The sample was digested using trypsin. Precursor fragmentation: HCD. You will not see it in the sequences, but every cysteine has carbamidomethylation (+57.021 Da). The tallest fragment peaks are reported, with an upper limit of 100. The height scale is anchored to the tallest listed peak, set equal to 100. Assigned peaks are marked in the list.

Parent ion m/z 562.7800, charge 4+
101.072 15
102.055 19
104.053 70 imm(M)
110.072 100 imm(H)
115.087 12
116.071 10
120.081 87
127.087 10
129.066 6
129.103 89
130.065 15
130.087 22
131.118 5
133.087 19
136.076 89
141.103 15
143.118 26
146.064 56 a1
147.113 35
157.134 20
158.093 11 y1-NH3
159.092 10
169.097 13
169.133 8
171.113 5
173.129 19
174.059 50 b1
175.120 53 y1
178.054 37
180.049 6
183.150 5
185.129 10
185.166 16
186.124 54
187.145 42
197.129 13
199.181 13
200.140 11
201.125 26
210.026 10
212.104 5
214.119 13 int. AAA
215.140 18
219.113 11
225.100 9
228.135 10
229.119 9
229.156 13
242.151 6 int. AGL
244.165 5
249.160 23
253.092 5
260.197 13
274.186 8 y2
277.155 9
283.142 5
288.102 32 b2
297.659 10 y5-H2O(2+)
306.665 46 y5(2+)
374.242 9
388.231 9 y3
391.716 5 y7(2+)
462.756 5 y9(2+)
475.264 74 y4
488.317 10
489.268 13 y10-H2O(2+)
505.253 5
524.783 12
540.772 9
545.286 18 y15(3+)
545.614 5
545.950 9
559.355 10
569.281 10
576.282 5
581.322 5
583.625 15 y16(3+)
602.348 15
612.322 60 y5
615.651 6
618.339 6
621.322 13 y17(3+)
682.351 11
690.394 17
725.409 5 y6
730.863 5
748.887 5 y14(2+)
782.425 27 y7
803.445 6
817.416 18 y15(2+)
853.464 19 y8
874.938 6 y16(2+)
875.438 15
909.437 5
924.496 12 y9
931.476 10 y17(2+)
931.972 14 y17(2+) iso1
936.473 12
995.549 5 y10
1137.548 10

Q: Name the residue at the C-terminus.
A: Arginine (R).

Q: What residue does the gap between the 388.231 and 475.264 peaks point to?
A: The separation is 87.033, consistent with serine (S) at residue mass 87.032.

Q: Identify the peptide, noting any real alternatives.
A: [Acetyl]-MNVIDHVRDMAAAGLHSNVR
Posterior probability: 99%

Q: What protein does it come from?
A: Anaphase-promoting complex subunit 7 (ANAPC7, Q9UJX3), residues 1 to 20.

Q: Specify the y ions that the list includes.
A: y1, y2, y3, y4, y5, y6, y7, y8, y9, y10, y14, y15, y16 and y17.

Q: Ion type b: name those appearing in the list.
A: b1 and b2.

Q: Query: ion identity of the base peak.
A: At m/z 110.072: imm(H), corresponding to the immonium ion of histidine.